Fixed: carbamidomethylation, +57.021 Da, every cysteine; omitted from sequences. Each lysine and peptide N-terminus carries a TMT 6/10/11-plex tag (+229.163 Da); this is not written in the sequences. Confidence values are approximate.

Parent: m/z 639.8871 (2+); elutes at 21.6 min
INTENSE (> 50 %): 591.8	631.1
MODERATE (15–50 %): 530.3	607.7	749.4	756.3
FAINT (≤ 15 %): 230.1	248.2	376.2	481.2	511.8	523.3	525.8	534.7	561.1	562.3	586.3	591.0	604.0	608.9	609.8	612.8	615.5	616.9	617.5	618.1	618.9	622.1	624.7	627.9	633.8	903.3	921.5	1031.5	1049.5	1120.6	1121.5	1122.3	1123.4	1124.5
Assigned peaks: y(1) +K 376.2; y(3) +GP 530.3; y(5) +PE 756.3; b(2) +HR 523.3; b(4) +PE 749.4; b(6) +GP 903.3; precursor-H2O++ 631.1
Ranked matches:
  HRPEGPK: 0.75
Precursor neutral mass: 1277.760 Da

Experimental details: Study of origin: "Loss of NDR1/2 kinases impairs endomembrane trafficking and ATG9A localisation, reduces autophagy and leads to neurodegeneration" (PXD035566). Sample from Mus musculus. The study asks how loss of the kinases NDR1 and NDR2 in neurons affects brain proteostasis, endocytosis and autophagy. Hippocampi from five neuron-specific Ndr1/2 double knockout mice and five control littermates at postnatal day 20 were TMT 10-plex labelled and analysed for total proteome and phosphoproteome. Only two runs are deposited: one high-pH fraction of the total proteome acquired with two fragmentation methods. The proteins had been digested by trypsin. Spectra were recorded on Orbitrap Eclipse using CID fragmentation. MS2 resolution: low (0.5 m/z tolerance).